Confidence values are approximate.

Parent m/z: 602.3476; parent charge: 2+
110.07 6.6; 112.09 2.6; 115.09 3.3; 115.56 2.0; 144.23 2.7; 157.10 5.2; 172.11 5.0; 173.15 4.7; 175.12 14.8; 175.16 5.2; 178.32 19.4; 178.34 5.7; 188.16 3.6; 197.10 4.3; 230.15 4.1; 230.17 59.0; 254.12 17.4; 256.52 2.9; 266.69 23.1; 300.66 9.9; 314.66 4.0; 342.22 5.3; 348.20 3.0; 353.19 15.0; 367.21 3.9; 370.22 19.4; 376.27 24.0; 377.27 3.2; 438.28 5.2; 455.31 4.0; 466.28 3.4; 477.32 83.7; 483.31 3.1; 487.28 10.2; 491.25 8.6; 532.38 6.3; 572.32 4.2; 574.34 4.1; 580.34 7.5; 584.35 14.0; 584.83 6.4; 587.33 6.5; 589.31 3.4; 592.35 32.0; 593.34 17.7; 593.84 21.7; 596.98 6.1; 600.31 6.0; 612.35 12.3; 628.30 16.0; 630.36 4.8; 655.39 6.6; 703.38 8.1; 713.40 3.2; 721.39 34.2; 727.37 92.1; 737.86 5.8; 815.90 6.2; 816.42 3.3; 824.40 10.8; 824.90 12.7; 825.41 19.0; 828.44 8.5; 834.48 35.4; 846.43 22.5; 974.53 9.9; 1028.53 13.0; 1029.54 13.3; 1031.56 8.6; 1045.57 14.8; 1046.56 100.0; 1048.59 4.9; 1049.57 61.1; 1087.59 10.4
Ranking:
1. VGGRLEDTK(tmt), very strong
Modifications: a TMT 6/10/11-plex tag on K9 | Molecular formula: C48[13C]4H91N14[15N]O17 | Explained intensity: 47% | Backbone bonds with an ion: 6 of 8 | Taxon: Homo sapiens | Order taken from the database: V1-G2, G3-R4
Fragment assignments:
376.27 → y1
477.32 → y2
592.35 → y3
721.39 → y4
834.48 → y5
157.10 → b2
370.22 → b4
483.31 → b5
612.35 → b6
727.37 → b7
574.34 → y3-H2O
703.38 → y4-H2O
487.28 → y6-NH3^2
1087.59 → y8-NH3
353.19 → b4-NH3
466.28 → b5-NH3
584.35 → a6
593.34 → prec-H2O^2
593.84 → prec-NH3^2
112.09 → imm. R-NH3
230.17 → whole tag

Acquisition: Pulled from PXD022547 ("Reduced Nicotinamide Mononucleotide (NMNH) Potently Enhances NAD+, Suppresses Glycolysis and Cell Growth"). Source organism: Homo sapiens. Recorded for this sample: material: cultured cells. Proteins were digested with trypsin. Acquired on Orbitrap Fusion Lumos with HCD.